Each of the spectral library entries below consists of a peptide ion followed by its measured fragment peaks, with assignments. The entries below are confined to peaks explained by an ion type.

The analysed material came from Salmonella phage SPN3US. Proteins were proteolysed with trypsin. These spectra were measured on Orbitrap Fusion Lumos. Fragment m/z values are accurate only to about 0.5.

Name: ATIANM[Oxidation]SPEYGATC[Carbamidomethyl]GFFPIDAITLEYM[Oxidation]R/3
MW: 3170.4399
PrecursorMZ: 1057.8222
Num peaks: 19
120.0 100 immonium F
136.1 30 immonium Y
175.1 29 y1
268.2 37 b3-H2O
357.3 22 b4
485.2 25 y3
614.3 36 y4
618.3 22 b6
669.3 34 y11++
705.2 21 b7
727.4 30 y5
828.4 65 y6
931.4 22 b9
941.5 30 y7
1012.4 28 y8
1013.3 22 y8 isotope
1127.5 28 y9
1337.7 42 y11
1338.7 29 y11 isotope
Estimated confidence: 0.99